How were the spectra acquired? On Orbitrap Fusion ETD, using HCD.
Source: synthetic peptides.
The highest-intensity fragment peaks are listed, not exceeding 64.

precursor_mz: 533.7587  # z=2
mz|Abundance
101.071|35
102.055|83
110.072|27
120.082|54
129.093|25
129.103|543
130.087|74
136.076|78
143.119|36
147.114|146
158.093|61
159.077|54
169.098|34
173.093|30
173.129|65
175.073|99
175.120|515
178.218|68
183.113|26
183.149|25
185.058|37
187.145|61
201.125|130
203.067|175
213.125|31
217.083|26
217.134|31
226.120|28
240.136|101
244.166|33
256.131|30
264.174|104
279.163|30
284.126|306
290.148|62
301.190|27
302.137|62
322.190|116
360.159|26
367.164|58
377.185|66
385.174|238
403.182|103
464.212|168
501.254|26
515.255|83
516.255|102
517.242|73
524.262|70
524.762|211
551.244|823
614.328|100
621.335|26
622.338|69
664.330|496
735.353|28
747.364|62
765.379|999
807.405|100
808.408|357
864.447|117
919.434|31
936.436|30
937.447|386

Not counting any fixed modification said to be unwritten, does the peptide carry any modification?
None.

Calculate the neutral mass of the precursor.
The value is 1065.503 Da, the product of (m/z − 1.00728) and 2.

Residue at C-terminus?
R (arginine).

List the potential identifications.
#1 DSVTLSSSDR (secure, 99%)

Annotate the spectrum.
158.093 (y(1)-NH3), 173.129 (internal VT-CO), 175.073 (a(2)), 175.120 (y(1)), 183.113 (internal VT-H2O), 185.058 (b(2)-H2O), 201.125 (internal VT), 203.067 (b(2)), 284.126 (b(3)-H2O), 290.148 (y(2)), 302.137 (b(3)), 385.174 (b(4)-H2O), 403.182 (b(4)), 464.212 (y(4)), 551.244 (y(5)), 664.330 (y(6)), 747.364 (y(7)-H2O), 765.379 (y(7)), 864.447 (y(8))

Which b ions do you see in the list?
b2, b3 and b4.

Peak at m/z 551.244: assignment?
m/z 551.244 is identified as y(5), representing the last 5 residues (SSSDR), charge 1+.